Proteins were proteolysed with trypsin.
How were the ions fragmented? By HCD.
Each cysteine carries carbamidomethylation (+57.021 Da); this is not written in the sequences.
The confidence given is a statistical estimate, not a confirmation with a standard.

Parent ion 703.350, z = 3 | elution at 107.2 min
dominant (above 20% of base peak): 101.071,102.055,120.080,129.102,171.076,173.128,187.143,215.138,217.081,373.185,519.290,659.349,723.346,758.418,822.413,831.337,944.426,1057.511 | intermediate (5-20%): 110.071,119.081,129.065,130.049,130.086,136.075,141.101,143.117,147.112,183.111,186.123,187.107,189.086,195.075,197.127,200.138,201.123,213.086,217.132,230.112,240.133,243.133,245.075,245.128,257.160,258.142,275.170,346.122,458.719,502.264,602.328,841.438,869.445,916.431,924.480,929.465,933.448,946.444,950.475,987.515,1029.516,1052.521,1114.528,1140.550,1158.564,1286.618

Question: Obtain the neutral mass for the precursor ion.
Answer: The expression (m/z − 1.00728) × 3 evaluates to 2107.028 Da.

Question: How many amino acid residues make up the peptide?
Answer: It contains 18 residues.

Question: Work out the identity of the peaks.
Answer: {"147.112": "y1+", "275.170": "y2+", "519.290": "y4+", "723.346": "y6+", "822.413": "y7+", "950.475": "y8+", "217.081": "b2+", "346.122": "b3+", "831.337": "b7+", "944.426": "b8+", "1057.511": "b9+", "1158.564": "b10+", "1286.618": "b11+", "129.102": "y1-H2O+", "130.086": "y1-NH3+", "257.160": "y2-H2O+", "258.142": "y2-NH3+", "502.264": "y4-NH3+", "602.328": "y5-CH4SO+", "659.349": "y6-CH4SO+", "758.418": "y7-CH4SO+", "933.448": "y8-NH3+", "987.515": "y9-CH4SO+", "1140.550": "b10-H2O+", "189.086": "a2+", "916.431": "a8+", "1029.516": "a9+", "187.143": "int LT-CO", "197.127": "int LT-H2O", "215.138": "int LT", "217.132": "int PF-CO", "230.112": "int TQ", "243.133": "int EL", "245.075": "int DE", "245.128": "int PF", "373.185": "int PFQ", "101.071": "imm(Q)", "102.055": "imm(E)", "120.080": "imm(F)"}

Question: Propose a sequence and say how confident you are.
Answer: TDEEARELLTQVGM(ox)PFQK, firm

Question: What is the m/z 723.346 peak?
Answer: The peak at m/z 723.346 is y6+: the last 6 residues (GMPFQK), charge 1+.

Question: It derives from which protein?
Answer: Large ribosomal subunit protein uL5 (rplE, P12877), residues 162 to 179.

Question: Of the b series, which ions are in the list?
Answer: b2, b3, b7, b8, b9, b10 and b11.